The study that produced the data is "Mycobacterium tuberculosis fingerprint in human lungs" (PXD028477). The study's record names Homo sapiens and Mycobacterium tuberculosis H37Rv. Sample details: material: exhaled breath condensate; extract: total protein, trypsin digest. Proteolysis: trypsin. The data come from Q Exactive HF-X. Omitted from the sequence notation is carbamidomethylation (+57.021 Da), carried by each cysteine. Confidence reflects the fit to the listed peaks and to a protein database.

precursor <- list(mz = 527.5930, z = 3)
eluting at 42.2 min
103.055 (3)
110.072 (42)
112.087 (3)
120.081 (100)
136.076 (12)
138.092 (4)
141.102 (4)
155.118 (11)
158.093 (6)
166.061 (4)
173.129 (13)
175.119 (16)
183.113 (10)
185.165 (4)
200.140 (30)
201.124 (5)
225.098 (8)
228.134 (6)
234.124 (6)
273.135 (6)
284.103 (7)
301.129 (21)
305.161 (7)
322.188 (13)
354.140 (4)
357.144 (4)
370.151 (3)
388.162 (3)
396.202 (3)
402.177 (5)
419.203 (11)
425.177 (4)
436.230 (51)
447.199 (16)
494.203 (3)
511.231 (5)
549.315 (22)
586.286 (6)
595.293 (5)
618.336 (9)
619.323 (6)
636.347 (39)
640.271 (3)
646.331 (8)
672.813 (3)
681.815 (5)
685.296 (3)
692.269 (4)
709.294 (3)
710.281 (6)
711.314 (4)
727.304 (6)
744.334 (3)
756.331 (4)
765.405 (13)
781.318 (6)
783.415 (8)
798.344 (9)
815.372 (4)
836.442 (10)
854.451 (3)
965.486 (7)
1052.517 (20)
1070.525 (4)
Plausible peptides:
  N(-17.03)LYHSEAFSINFR (prob. 25%)
Observed mass: 1579.757 Da
Fragment assignments: 110.072 -> imm. H | 112.087 -> imm. R-NH3 | 120.081 -> imm. F | 136.076 -> imm. Y | 158.093 -> y1-NH3 | 173.129 -> int SI-CO | 175.119 -> y1 | 183.113 -> a2 | 200.140 -> int IN-CO | 201.124 -> int SI | 225.098 -> int HS | 228.134 -> int IN | 273.135 -> int YH-CO | 301.129 -> int YH | 305.161 -> y2-NH3 | 322.188 -> y2 | 354.140 -> int HSE | 357.144 -> b3-NH3 | 370.151 -> int YHS-H2O | 388.162 -> int YHS | 419.203 -> y3-NH3 | 425.177 -> int HSEA | 436.230 -> y3 | 494.203 -> b4-NH3 | 511.231 -> b4 | 549.315 -> y4 | 595.293 -> y10-H2O++ | 618.336 -> y5-H2O | 619.323 -> y5-NH3 | 636.347 -> y5 | 709.294 -> b6-H2O | 710.281 -> b6-NH3 | 727.304 -> b6 | 765.405 -> y6-H2O | 781.318 -> b7-NH3 | 783.415 -> y6 | 798.344 -> b7 | 836.442 -> y7-H2O | 854.451 -> y7 | 965.486 -> y8-H2O | 1052.517 -> y9-H2O | 1070.525 -> y9